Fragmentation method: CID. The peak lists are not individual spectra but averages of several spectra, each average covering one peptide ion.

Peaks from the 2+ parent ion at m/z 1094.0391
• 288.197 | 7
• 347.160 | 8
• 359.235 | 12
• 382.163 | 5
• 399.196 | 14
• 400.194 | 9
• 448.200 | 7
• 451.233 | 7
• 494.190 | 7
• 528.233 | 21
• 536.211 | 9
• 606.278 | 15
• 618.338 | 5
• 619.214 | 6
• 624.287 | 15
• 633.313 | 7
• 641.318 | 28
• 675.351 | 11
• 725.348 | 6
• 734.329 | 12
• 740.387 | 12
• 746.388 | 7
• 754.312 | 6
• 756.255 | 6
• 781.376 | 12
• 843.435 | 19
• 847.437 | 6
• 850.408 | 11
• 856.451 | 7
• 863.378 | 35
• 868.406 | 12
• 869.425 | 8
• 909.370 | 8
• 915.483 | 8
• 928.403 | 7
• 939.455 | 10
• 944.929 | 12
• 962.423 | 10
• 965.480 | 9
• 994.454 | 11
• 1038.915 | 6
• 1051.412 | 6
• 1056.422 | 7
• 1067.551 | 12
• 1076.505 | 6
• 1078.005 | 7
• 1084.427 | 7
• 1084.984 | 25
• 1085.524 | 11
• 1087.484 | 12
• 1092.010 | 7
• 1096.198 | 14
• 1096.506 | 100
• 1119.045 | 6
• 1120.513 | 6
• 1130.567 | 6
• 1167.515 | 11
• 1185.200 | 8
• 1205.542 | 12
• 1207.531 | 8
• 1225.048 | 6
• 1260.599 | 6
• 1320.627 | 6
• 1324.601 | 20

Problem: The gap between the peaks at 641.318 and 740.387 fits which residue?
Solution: The match is valine (V): gap 99.069, residue mass 99.068.

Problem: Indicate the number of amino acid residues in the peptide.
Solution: Its length is 20 residues.

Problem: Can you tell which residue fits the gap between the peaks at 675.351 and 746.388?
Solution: Taking the difference yields 71.037, in agreement with alanine (A), residue mass 71.037.

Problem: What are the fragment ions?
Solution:
m/z 641.318: b(6)
m/z 528.233: b(5)
m/z 624.287: b(6)-NH3
m/z 399.196: b(4)
m/z 1205.542: y(11)
m/z 359.235: y(3)
m/z 740.387: b(7)
m/z 1085.524: p-NH3²⁺
m/z 675.351: y(6)
m/z 965.480: b(9)-NH3
m/z 869.425: b(8)
m/z 746.388: y(7)
m/z 288.197: y(2)
m/z 847.437: y(8)
m/z 1076.505: y(10)
m/z 382.163: b(4)-NH3
m/z 618.338: y(5)

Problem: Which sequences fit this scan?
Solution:
  QGNVEIVEIEDNTAGC(cam)VAIR, 0.99

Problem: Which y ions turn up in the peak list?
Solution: y2, y3, y5, y6, y7, y8, y10 and y11.

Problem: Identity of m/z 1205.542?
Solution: Ion y(11) is the peak at m/z 1205.542: the last 11 residues (EDNTAGCVAIR), charge 1+.